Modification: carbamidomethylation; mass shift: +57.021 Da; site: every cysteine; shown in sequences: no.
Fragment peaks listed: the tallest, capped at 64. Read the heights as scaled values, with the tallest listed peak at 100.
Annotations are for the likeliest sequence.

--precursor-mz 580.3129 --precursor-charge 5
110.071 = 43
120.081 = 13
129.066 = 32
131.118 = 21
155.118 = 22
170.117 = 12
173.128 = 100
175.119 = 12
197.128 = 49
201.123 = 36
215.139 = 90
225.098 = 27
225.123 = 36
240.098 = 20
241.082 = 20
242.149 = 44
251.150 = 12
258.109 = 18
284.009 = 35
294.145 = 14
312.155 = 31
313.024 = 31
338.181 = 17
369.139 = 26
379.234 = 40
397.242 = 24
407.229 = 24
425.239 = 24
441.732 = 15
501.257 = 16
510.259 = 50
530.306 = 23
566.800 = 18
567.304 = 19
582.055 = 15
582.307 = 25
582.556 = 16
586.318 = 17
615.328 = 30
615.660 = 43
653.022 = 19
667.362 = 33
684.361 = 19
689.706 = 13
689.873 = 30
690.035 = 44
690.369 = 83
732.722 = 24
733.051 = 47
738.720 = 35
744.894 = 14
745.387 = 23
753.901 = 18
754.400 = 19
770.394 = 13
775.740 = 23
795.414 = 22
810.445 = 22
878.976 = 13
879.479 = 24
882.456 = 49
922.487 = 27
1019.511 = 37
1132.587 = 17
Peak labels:
mz,ion
175.119,y1
530.306,y4
667.362,y5
795.414,y6
882.456,y7
441.732,y7++
1019.511,y8
510.259,y8++
1132.587,y9
566.800,y9++
689.873,y11++
753.901,y12++
810.445,y13++
878.976,y14++
586.318,y14+++
922.487,y15++
615.328,y15+++
653.022,y16+++
738.720,y18+++
501.257,y8-H2O++
744.894,y12-H2O++
745.387,y12-NH3++
225.123,b2-H2O
312.155,b3-H2O
425.239,b4-H2O
215.139,a2
173.128,int. IS-CO
201.123,int. IS
225.098,int. SH
240.098,int. QE-H2O
242.149,int. LQ
251.150,int. HL
258.109,int. QE
338.181,int. ISH
110.071,immonium H
120.081,immonium F
567.304,y9++ M+1
615.660,y15+++ M+1
754.400,y12++ M+1
879.479,y14++ M+1
Sequence: EISILQEQISHLQFVIHSQHQNLR [99%]
Molecular formula: C128H205N39O38; Calculated mass: 2896.5308 Da; Share of listed intensity explained: 63%; Protein: Coiled-coil domain-containing protein 68 (CCDC68, Q9H2F9); Location: 235-258; Taxon: Homo sapiens; Stretches of unproven order: E1-Q6, E7-Q8, F14-V15, Q21-L23

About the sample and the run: Biological source: Homo sapiens. Protease: trypsin. Peptide fragmentation: HCD.